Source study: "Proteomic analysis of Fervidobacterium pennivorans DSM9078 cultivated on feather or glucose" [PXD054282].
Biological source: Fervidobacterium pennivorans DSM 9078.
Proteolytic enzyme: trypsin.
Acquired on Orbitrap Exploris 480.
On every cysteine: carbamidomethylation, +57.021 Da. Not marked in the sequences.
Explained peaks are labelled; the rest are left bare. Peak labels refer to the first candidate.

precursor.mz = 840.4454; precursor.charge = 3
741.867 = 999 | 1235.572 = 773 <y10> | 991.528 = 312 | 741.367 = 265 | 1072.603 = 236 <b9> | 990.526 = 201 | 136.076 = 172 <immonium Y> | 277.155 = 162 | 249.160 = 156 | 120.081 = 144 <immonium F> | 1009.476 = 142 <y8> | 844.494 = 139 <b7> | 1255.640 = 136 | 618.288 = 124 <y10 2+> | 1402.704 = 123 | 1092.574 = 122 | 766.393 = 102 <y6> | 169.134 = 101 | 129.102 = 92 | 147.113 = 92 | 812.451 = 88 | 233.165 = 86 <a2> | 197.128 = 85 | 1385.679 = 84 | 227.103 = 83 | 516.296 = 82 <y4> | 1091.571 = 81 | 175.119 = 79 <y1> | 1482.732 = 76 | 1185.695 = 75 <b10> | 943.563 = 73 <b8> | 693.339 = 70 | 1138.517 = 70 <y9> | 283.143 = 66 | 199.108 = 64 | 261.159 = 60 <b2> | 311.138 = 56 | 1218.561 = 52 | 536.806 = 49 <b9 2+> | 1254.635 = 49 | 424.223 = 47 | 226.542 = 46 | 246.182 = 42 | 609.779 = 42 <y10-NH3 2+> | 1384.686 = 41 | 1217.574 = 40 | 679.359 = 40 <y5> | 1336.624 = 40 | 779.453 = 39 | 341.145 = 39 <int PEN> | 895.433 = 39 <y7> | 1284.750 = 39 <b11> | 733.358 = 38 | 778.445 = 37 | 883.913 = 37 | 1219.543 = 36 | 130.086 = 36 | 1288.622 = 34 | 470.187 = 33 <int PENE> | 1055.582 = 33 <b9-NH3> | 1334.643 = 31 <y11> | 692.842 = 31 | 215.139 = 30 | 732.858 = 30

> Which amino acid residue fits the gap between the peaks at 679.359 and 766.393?
A residue mass of 87.032, that of serine (S), matches the observed gap of 87.034.

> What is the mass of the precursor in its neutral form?
It is 2518.314 Da, since (m/z − 1.00728) × 3 gives that value.

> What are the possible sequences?
#1 FILKDNLVELVPENESYPIMR [99%]

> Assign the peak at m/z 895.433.
Assignment for m/z 895.433: y7, i.e. the last 7 residues (ESYPIMR), charge 1+.

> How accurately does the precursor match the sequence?
Taking 840.4453 as the calculated m/z, the error equals +0.1 ppm.